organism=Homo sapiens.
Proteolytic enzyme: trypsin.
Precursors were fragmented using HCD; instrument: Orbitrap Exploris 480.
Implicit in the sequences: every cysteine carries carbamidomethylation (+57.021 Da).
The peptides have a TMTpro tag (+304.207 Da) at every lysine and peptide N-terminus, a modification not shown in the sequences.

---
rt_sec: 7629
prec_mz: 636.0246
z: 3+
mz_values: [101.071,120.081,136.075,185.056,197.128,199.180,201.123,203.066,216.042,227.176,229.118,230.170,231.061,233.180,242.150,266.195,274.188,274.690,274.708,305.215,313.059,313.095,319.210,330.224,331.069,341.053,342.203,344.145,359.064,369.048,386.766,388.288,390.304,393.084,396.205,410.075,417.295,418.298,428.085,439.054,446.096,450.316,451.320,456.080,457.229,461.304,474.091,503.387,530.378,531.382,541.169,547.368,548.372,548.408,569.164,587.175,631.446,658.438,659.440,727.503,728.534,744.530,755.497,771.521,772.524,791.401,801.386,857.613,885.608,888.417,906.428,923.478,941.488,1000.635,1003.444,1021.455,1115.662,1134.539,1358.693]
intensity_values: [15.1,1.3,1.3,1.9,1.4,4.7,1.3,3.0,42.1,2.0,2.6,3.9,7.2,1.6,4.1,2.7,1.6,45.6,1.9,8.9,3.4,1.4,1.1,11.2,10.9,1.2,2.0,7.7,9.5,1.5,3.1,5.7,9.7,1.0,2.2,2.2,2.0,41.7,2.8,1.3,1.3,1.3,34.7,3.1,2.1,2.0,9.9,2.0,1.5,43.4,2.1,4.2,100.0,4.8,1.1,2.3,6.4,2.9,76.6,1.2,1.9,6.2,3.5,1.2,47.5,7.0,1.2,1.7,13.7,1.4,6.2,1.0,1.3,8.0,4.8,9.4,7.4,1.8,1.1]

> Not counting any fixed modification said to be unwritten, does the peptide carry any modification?
Yes. Modification entry: phosphorylation on Y8.

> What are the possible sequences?
IIQLLDDY(+79.97)PK, probability 0.99

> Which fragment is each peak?
immonium Q = 101.07, immonium Y = 136.08, int LL-CO = 199.18, int LD-CO = 201.12, int DD-CO = 203.07, immonium Y(ph) = 216.04, int LL = 227.18, int LD = 229.12, int DD = 231.06, int IQ = 242.15, y2^2 = 274.69, intact tag = 305.22, int DY(+79.97)-CO = 331.07, int LLD = 342.20, int LDD = 344.15, int DY(+79.97) = 359.06, a1 = 390.30, y3^2 = 396.21, b1 = 418.30, y1 = 451.32, int LLDD = 457.23, int DDY(+79.97) = 474.09, a2 = 503.39, b2 = 531.38, y2 = 548.37, int LDDY(+79.97) = 587.18, a3 = 631.45, b3 = 659.44, a4 = 744.53, b4-NH3 = 755.50, b4 = 772.52, y3 = 791.40, a5 = 857.61, b5 = 885.61, y4-H2O = 888.42, y4 = 906.43, b6 = 1000.64, y5-H2O = 1003.44, y5 = 1021.46, b7 = 1115.66, y6 = 1134.54, b8 = 1358.69

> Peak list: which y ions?
y1, y2, y3, y4, y5 and y6.

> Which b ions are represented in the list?
b1, b2, b3, b4, b5, b6, b7 and b8.

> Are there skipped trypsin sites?
Missed cleavages: none.

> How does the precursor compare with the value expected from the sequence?
That is an error of +0.5 ppm, since the calculated m/z is 636.0243.